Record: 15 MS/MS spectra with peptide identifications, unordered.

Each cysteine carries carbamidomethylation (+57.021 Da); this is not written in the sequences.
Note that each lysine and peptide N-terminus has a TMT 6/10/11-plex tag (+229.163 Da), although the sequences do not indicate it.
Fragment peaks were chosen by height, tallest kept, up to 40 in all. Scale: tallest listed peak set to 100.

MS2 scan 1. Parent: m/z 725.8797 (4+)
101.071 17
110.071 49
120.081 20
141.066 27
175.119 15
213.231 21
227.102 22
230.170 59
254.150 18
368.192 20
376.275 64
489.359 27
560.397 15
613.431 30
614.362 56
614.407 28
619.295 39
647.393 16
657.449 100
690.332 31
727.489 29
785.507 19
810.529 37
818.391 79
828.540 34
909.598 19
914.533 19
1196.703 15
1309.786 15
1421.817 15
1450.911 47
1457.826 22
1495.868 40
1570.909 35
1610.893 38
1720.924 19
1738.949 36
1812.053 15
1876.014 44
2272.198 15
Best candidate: MEEAQPEMGPDVLVQTMGAPALK - 0.90
Modified residues: only the fixed ones
Backbone bonds with an ion: 8 of 22
Residues the ladder does not order: M1-E3, P6-M17, G18-A19
Assignments: 101.071 -> Imm-Q; 230.170 -> intact tag; 376.275 -> y1; 489.359 -> y2; 560.397 -> y3; 619.295 -> b3; 657.449 -> y4; 690.332 -> b4; 785.507 -> y6; 818.391 -> b5

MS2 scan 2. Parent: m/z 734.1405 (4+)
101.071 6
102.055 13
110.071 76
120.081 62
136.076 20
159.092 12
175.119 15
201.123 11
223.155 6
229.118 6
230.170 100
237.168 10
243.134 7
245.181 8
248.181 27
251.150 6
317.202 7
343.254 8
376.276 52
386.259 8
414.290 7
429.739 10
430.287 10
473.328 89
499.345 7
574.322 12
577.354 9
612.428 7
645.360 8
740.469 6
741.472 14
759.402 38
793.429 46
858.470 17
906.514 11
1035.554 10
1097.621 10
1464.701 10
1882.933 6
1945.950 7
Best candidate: SLFTDLEAENDVLHCVAFAVPK - 0.90
Modified residues: only the fixed ones
Backbone bonds with an ion: 9 of 21
Residues the ladder does not order: T4-D5, A8-D11, V12-V20
Assignments: 102.055 -> Imm-E; 110.071 -> Imm-H; 120.081 -> Imm-F; 201.123 -> internal-DL-CO; 223.155 -> internal-LH-CO; 229.118 -> internal-DL; 230.170 -> intact tag; 237.168 -> y2^2; 243.134 -> internal-LE; 251.150 -> internal-LH; 317.202 -> b1; 376.276 -> y1; 430.287 -> b2; 473.328 -> y2; 577.354 -> b3; 793.429 -> b5; 906.514 -> b6; 1035.554 -> b7; 1464.701 -> b11

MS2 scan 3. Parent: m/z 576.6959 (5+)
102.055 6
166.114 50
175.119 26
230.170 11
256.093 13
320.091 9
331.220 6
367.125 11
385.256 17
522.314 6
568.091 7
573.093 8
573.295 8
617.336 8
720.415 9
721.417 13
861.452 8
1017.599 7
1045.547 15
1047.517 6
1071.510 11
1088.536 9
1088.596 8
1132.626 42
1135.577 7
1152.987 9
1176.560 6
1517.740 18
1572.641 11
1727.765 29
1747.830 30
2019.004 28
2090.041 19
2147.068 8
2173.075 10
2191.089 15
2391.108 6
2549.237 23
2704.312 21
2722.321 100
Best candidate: EKATEDTEQGREGEATATADRR - 0.99
Modified residues: only the fixed ones
Backbone bonds with an ion: 11 of 21
Residues the ladder does not order: E1-E5, Q9-R11, G13-E14, A17-D20
Assignments: 102.055 -> Imm-E; 166.114 -> y2^2; 175.119 -> y1; 230.170 -> intact tag; 331.220 -> y2; 385.256 -> b3-H2O^2; 573.093 -> precursor-H2O^5; 573.295 -> precursor-NH3^5; 617.336 -> b7^2; 861.452 -> y8; 1017.599 -> b5; 1047.517 -> y10; 1132.626 -> b6; 1176.560 -> y11; 1517.740 -> y14; 1747.830 -> y16; 2019.004 -> b14; 2090.041 -> b15; 2173.075 -> b16-H2O; 2191.089 -> b16; 2549.237 -> b20

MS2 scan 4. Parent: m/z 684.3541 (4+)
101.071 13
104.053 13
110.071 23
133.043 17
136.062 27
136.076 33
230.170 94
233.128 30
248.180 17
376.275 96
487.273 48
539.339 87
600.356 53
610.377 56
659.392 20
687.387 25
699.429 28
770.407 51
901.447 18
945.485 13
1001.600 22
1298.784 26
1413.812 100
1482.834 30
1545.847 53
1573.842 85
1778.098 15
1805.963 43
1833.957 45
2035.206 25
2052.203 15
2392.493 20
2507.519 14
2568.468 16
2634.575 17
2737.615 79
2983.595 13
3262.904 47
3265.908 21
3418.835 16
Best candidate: QELVNQKDCPYMCAYK - 0.99
Modified residues: only the fixed ones
Backbone bonds with an ion: 11 of 15
Residues the ladder does not order: Q1-E2, N5-K7, P10-Y11
Assignments: 101.071 -> Imm-Q; 104.053 -> Imm-M; 133.043 -> Imm-C(cam); 136.076 -> Imm-Y; 230.170 -> intact tag; 376.275 -> y1; 487.273 -> b2; 539.339 -> y2; 600.356 -> b3; 610.377 -> y3; 699.429 -> b4; 770.407 -> y4; 901.447 -> y5; 1298.784 -> b7; 1413.812 -> b8; 1545.847 -> a9; 1573.842 -> b9; 1805.963 -> a11; 1833.957 -> b11

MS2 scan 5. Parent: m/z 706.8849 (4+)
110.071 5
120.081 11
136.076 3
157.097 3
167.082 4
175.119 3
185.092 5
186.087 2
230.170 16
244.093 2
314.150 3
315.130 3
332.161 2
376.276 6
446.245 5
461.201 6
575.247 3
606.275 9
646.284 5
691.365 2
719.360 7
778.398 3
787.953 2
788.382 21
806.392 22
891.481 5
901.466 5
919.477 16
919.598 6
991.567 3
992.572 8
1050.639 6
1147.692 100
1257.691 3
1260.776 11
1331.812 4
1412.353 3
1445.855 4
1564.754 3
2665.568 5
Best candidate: TDCLSLPSFENAIPMGEKK - 0.99
Modified residues: only the fixed ones
Backbone bonds with an ion: 13 of 18
Residues the ladder does not order: T1-D2, P7-F9, G16-K18
Assignments: 120.081 -> Imm-F; 157.097 -> internal-PS-CO; 167.082 -> internal-PS-H2O; 185.092 -> internal-PS; 186.087 -> internal-NA; 230.170 -> intact tag; 244.093 -> internal-EN; 314.150 -> internal-PSF-H2O; 315.130 -> internal-ENA; 332.161 -> internal-PSF; 376.276 -> y1; 446.245 -> b2; 461.201 -> internal-PSFE; 575.247 -> internal-PSFEN; 606.275 -> b3; 646.284 -> internal-PSFENA; 691.365 -> a4; 719.360 -> b4; 778.398 -> a5; 787.953 -> y10^2; 788.382 -> b5-H2O; 806.392 -> b5; 891.481 -> a6; 901.466 -> b6-H2O; 919.477 -> b6; 919.598 -> y4; 1050.639 -> y5; 1147.692 -> y6; 1260.776 -> y7; 1331.812 -> y8; 1445.855 -> y9; 1564.754 -> b12

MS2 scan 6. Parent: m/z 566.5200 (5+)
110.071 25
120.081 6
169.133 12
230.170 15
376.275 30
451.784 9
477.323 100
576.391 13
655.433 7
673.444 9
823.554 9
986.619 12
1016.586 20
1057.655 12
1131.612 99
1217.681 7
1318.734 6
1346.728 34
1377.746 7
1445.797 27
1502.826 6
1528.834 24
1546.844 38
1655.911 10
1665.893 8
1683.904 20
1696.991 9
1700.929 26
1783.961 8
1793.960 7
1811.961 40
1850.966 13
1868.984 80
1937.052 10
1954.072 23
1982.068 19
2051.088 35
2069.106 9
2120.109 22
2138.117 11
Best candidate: HKVYACEVTHQGLSSPVTK - 0.99
Modified residues: only the fixed ones
Backbone bonds with an ion: 16 of 18
Residues the ladder does not order: H1-V3
Assignments: 110.071 -> Imm-H; 230.170 -> intact tag; 376.275 -> y1; 477.323 -> y2; 576.391 -> y3; 655.433 -> y4-H2O; 673.444 -> y4; 823.554 -> b3; 986.619 -> b4; 1057.655 -> b5; 1217.681 -> b6; 1318.734 -> a7; 1346.728 -> b7; 1445.797 -> b8; 1528.834 -> b9-H2O; 1546.844 -> b9; 1655.911 -> a10; 1665.893 -> b10-H2O; 1683.904 -> b10; 1783.961 -> a11; 1793.960 -> b11-H2O; 1811.961 -> b11; 1850.966 -> b12-H2O; 1868.984 -> b12; 1954.072 -> a13; 1982.068 -> b13; 2051.088 -> b14-H2O; 2069.106 -> b14; 2138.117 -> b15-H2O

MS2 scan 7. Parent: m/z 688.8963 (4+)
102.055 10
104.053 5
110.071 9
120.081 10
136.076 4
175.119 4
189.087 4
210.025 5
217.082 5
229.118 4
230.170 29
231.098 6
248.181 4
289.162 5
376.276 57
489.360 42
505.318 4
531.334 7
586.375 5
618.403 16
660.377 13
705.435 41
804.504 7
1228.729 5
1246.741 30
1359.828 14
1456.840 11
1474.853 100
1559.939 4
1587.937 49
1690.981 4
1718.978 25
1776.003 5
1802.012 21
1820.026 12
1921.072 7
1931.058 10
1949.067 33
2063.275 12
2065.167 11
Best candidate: TSLETQKLDLMTEVSELK - 0.99
Modified residues: only the fixed ones
Backbone bonds with an ion: 13 of 17
Residues the ladder does not order: T1-L3, T5-K7
Assignments: 102.055 -> Imm-E; 104.053 -> Imm-M; 189.087 -> internal-SE-CO; 217.082 -> internal-SE; 229.118 -> internal-LD; 230.170 -> intact tag; 231.098 -> internal-ET; 376.276 -> y1; 489.360 -> y2; 531.334 -> b3; 586.375 -> internal-KLD; 618.403 -> y3; 660.377 -> b4; 705.435 -> y4; 804.504 -> y5; 1228.729 -> b7-H2O; 1246.741 -> b7; 1359.828 -> b8; 1456.840 -> b9-H2O; 1474.853 -> b9; 1559.939 -> a10; 1587.937 -> b10; 1690.981 -> a11; 1718.978 -> b11; 1802.012 -> b12-H2O; 1820.026 -> b12; 1921.072 -> a13; 1931.058 -> b13-H2O; 1949.067 -> b13

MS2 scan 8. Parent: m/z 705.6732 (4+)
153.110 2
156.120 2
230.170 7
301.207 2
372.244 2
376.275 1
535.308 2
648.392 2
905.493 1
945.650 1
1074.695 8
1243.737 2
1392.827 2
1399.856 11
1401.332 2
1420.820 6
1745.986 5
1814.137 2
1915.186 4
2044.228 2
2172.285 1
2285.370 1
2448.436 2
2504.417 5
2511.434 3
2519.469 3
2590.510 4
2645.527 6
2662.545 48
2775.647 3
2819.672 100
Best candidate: ASFLQTVQKFAEHSVRKR - 0.90
Modified residues: only the fixed ones
Backbone bonds with an ion: 5 of 17
Residues the ladder does not order: S2-F3, T6-K17
Assignments: 230.170 -> intact tag; 301.207 -> b1; 535.308 -> b3; 648.392 -> b4; 2044.228 -> y13; 2172.285 -> y14; 2285.370 -> y15; 2519.469 -> y17; 2645.527 -> b17; 2819.672 -> precursor

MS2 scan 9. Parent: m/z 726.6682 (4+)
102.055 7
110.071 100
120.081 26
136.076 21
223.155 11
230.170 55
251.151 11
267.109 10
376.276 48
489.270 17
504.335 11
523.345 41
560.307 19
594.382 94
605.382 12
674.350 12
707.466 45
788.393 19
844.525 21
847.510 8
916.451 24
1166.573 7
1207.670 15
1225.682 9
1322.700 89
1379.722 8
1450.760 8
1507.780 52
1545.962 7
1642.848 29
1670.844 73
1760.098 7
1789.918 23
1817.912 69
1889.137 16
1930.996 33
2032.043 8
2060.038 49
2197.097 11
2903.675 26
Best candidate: CVANNQVETLEKLVELTQK - 0.99
Modified residues: only the fixed ones
Backbone bonds with an ion: 12 of 18
Residues the ladder does not order: C1-V2, T9-L10, E11-V14, E15-L16
Assignments: 102.055 -> Imm-E; 230.170 -> intact tag; 376.276 -> y1; 489.270 -> b2; 504.335 -> y2; 560.307 -> b3; 605.382 -> y3; 674.350 -> b4; 788.393 -> b5; 847.510 -> y5; 916.451 -> b6; 1545.962 -> y9; 1760.098 -> y11; 1889.137 -> y12

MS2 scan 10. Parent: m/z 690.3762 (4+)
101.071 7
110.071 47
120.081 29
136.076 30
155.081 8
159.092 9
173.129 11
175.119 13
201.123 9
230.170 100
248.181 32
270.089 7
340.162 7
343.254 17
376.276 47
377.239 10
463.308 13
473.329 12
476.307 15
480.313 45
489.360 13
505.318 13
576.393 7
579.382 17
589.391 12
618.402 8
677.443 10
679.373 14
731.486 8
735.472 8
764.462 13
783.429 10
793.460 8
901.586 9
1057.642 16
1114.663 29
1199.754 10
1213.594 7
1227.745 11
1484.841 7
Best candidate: LHVVGAPGGQSLSLSLDDLHNFPR - 0.90
Modified residues: only the fixed ones
Backbone bonds with an ion: 7 of 23
Residues the ladder does not order: V4-G5, A6-L14, S15-D18, L19-P23
Assignments: 101.071 -> Imm-Q; 110.071 -> Imm-H; 120.081 -> Imm-F; 175.119 -> y1; 230.170 -> intact tag; 340.162 -> internal-PGGQ; 343.254 -> b1; 480.313 -> b2; 579.382 -> b3; 735.472 -> b5; 783.429 -> y6; 1213.594 -> y10

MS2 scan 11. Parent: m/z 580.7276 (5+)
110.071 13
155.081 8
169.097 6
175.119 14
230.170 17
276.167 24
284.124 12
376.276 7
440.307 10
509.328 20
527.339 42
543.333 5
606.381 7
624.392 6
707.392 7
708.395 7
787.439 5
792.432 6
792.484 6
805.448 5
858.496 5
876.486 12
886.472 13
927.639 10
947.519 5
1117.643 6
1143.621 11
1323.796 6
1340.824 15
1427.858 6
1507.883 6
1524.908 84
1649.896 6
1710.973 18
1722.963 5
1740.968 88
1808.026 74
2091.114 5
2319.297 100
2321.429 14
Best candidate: PLSPPAQGDPGEPSPCRPPKK - 0.99
Modified residues: only the fixed ones
Backbone bonds with an ion: 11 of 20
Residues the ladder does not order: P1-L2, P5-A6, Q7-D9, G11-E12, P15-R17, P18-K20
Assignments: 155.081 -> internal-PG; 169.097 -> internal-PA; 230.170 -> intact tag; 284.124 -> internal-PGE; 376.276 -> y1; 440.307 -> b2; 509.328 -> b3-H2O; 527.339 -> b3; 606.381 -> b4-H2O; 624.392 -> b4; 792.484 -> b6; 927.639 -> y4; 1323.796 -> y7-NH3; 1340.824 -> y7; 1427.858 -> y8; 1507.883 -> y9-NH3; 1524.908 -> y9; 1710.973 -> y11; 1808.026 -> y12; 2091.114 -> y15-NH3

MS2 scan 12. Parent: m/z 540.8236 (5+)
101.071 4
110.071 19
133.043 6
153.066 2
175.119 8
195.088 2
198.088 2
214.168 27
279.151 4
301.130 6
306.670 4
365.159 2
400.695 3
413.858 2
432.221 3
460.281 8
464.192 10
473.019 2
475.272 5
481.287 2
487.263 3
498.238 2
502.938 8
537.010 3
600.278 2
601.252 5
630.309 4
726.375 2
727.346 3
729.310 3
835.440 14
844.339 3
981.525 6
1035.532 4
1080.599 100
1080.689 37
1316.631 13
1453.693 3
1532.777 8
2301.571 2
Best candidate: STGHGGHCTNCQDNTDGAHCER - 0.90
Modified residues: only the fixed ones
Backbone bonds with an ion: 9 of 21
Residues the ladder does not order: S1-G3, C8-T15, G17-A18, C20-E21
Assignments: 101.071 -> Imm-Q; 110.071 -> Imm-H; 133.043 -> Imm-C(cam); 175.119 -> y1; 301.130 -> y4^2; 306.670 -> b4^2; 365.159 -> y6^2; 432.221 -> b7^2; 464.192 -> y3; 475.272 -> b3; 601.252 -> y4; 726.375 -> b6; 729.310 -> y6; 844.339 -> y7

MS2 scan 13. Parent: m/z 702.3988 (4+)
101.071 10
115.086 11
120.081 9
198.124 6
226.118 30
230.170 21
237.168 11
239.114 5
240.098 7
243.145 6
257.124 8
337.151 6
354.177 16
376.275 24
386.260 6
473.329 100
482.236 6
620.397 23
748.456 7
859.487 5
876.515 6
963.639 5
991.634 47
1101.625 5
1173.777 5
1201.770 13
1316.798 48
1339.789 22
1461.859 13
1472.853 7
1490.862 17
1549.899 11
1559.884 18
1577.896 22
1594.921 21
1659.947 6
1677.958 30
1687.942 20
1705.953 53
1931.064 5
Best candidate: GVFTKPIDSSSQPQQQFPK - 0.99
Modified residues: only the fixed ones
Backbone bonds with an ion: 12 of 18
Residues the ladder does not order: G1-V2, F3-K5, P6-I7, P13-Q14
Assignments: 101.071 -> Imm-Q; 120.081 -> Imm-F; 198.124 -> internal-QP-CO; 226.118 -> internal-QP; 230.170 -> intact tag; 237.168 -> y2^2; 257.124 -> internal-QQ; 354.177 -> internal-QPQ; 376.275 -> y1; 386.260 -> b2; 473.329 -> y2; 482.236 -> internal-QPQQ; 620.397 -> y3; 748.456 -> y4; 859.487 -> y5-NH3; 876.515 -> y5; 963.639 -> a5; 991.634 -> b5; 1101.625 -> y7; 1173.777 -> a7; 1201.770 -> b7; 1316.798 -> b8; 1472.853 -> b10-H2O; 1490.862 -> b10; 1549.899 -> a11; 1559.884 -> b11-H2O; 1577.896 -> b11; 1677.958 -> a12; 1687.942 -> b12-H2O; 1705.953 -> b12; 1931.064 -> b14

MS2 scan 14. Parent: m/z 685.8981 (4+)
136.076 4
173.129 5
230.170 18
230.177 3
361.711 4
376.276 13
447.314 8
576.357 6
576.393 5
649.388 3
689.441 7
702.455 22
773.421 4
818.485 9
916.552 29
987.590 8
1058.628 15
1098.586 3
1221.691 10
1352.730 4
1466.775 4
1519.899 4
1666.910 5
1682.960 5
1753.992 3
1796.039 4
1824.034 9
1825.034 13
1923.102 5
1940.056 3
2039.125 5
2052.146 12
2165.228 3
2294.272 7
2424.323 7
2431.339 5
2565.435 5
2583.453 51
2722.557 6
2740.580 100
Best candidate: KDVDAAYMNKVELEAK - 0.99
Modified residues: only the fixed ones
Backbone bonds with an ion: 14 of 15
Residues the ladder does not order: K1-D2
Assignments: 136.076 -> Imm-Y; 230.170 -> intact tag; 376.276 -> y1; 447.314 -> y2; 576.357 -> y3; 689.441 -> y4; 702.455 -> b2; 818.485 -> y5; 916.552 -> b4; 987.590 -> b5; 1058.628 -> b6; 1221.691 -> b7; 1352.730 -> b8; 1466.775 -> b9; 1519.899 -> y9; 1682.960 -> y10; 1753.992 -> y11; 1796.039 -> a10; 1824.034 -> b10; 1825.034 -> y12; 1923.102 -> b11; 1940.056 -> y13; 2039.125 -> y14; 2052.146 -> b12; 2165.228 -> b13; 2294.272 -> b14; 2740.580 -> precursor

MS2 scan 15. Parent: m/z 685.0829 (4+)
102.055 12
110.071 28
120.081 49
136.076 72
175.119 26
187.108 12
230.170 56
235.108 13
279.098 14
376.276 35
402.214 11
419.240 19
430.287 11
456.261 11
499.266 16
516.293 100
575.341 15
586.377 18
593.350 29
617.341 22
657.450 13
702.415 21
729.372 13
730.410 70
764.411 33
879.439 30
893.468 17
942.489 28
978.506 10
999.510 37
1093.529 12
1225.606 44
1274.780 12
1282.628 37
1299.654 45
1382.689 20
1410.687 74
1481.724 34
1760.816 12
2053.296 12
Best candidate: VTYHPDGPEGQAYDVDFTPPFR - 0.99
Modified residues: only the fixed ones
Backbone bonds with an ion: 17 of 21
Residues the ladder does not order: V1-T2, P5-D6, P8-E9, P20-F21
Assignments: 102.055 -> Imm-E; 110.071 -> Imm-H; 120.081 -> Imm-F; 136.076 -> Imm-Y; 175.119 -> y1; 230.170 -> intact tag; 235.108 -> internal-AY; 279.098 -> internal-YD; 402.214 -> y3-NH3; 419.240 -> y3; 430.287 -> b2; 499.266 -> y4-NH3; 516.293 -> y4; 575.341 -> b3-H2O; 593.350 -> b3; 617.341 -> y5; 702.415 -> a4; 730.410 -> b4; 764.411 -> y6; 879.439 -> y7; 942.489 -> b6; 978.506 -> y8; 999.510 -> b7; 1093.529 -> y9; 1225.606 -> b9; 1282.628 -> b10; 1382.689 -> a11; 1410.687 -> b11; 1481.724 -> b12

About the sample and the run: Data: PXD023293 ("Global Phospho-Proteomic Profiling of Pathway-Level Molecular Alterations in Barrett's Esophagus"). Species: Homo sapiens. The proteins underwent trypsin digestion. The mass spectrometer used for acquisition was Q Exactive HF-X. Fragment peaks have been charge-reduced to 1+ wherever their charge could be determined.